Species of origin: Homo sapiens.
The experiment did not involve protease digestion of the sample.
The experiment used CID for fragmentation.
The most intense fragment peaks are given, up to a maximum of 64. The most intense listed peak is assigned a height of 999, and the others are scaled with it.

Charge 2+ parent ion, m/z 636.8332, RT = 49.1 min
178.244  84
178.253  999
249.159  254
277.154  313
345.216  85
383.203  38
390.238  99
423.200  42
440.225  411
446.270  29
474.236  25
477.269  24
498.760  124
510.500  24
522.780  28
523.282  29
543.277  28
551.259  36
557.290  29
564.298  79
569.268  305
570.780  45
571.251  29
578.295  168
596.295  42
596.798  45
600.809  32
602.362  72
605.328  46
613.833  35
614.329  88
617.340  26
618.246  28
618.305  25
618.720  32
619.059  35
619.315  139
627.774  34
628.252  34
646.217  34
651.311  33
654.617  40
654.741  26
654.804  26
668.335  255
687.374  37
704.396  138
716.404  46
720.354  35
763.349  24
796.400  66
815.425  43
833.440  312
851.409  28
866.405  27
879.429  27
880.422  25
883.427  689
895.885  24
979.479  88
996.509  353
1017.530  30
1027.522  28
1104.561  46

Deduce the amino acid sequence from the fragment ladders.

Given a precursor m/z of 636.8332 and a charge of 2+, the neutral mass equals 1271.652 Da.

y fragments, read from the C-terminus, starting with one water and one proton (19.018):
y ion 383.203: +364.185 = residues left unassigned
y ion 440.225: +57.022 = G
y ion 569.268: +129.043 = E
y ion 668.335: +99.067 = V
y ion 796.400: +128.065 = Q
y ion 883.427: +87.027 = S
y ion 996.509: +113.082 = L/I
Last y ion to whole peptide (MH+): 276.15 = possibly L/I + Y (order not shown)

Reading from the N-terminal end, the b series starts at a proton (1.007):
b2 277.154: +276.147 = possibly L/I + Y (order not shown)
b3 390.238: +113.084 = L/I
b4 477.269: +87.031 = S
b5 605.328: +128.059 = Q
b6 704.396: +99.068 = V
b7 833.440: +129.044 = E
b9 1027.522: +194.082 = possibly G + H (order not shown)
The whole peptide (MH+ - H2O) lies 227.13 above the last b ion, matching possibly A + R, or L/I + N, or Q + V (order not shown)

Across the two ladders, b 1027.522 to the complement of y 383.203: 137.06 = H

Sequence with mass gaps: {276.147}LSQVEGH{227.13}. Mass does not tell L from I, so L stands for either.

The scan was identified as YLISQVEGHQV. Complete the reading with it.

- YL: calculated 276.147, observed 276.147
- QV: calculated 227.127, observed 227.13
Whole peptide: calculated 1271.651 Da, measured 1271.652.

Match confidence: 99%
Annotated peaks: 249.159 -> a2+, 277.154 -> b2+, 383.203 -> y3+, 390.238 -> b3+, 423.200 -> y4-NH3+, 440.225 -> y4+, 477.269 -> b4+, 498.760 -> y9++, 551.259 -> y5-H2O+, 569.268 -> y5+, 578.295 -> b10++, 605.328 -> b5+, 651.311 -> y6-NH3+, 668.335 -> y6+, 687.374 -> b6-NH3+, 704.396 -> b6+, 796.400 -> y7+, 815.425 -> b7-H2O+, 833.440 -> b7+, 866.405 -> y8-NH3+, 883.427 -> y8+, 979.479 -> y9-NH3+, 996.509 -> y9+, 1027.522 -> b9+